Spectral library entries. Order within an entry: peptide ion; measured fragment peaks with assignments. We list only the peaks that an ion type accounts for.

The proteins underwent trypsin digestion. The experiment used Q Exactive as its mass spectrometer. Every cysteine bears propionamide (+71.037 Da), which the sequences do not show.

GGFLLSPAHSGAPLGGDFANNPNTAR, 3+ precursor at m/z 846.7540
(110.072) 21 <Imm-H>
(120.081) 100 <Imm-F>
(175.119) 26 <y1>
(183.150) 15 <int PL-CO>
(199.180) 13 <int LL-CO>
(201.124) 9 <int LS>
(211.144) 10 <int PL>
(227.176) 8 <int LL>
(262.119) 54 <b3>
(347.209) 25 <a4>
(375.204) 27 <b4>
(393.188) 9 <int SPAH>
(440.214) 12 <int PLGGD>
(521.245) 18 <int PAHSGA>
(558.301) 65 <y5>
(608.279) 16 <y12-H2O 2+>
(672.343) 24 <y6>
(722.355) 11 <y14 2+>
(786.386) 38 <y7>
(857.423) 34 <y8>
(982.468) 13 <y20 2+>
(1004.492) 21 <y9>
(1025.990) 12 <y21 2+>
(1095.559) 29 <b12>
(1119.527) 21 <y10>
(1176.539) 12 <y11>
(1233.565) 32 <y12>
(1443.699) 20 <y14>
Probability correct: 0.99

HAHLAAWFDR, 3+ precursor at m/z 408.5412
(110.072) 29 <Imm-H>
(120.081) 15 <Imm-F>
(158.092) 6 <y1-NH3>
(159.092) 54 <Imm-W>
(173.585) 9 <b3 2+>
(175.119) 63 <y1>
(209.104) 29 <b2>
(230.128) 34 <b4 2+>
(258.123) 10 <int AW>
(265.645) 21 <b5 2+>
(273.120) 10 <y2-NH3>
(290.145) 12 <y2>
(303.638) 11 <y4-NH3 2+>
(328.152) 100 <b3-H2O>
(346.163) 65 <b3>
(420.187) 11 <y3-NH3>
(437.215) 52 <y3>
(459.248) 13 <b4>
(530.284) 7 <b5>
(601.320) 6 <b6>
(623.294) 39 <y4>
(694.332) 46 <y5>
(765.366) 19 <y6>
Probability correct: 0.99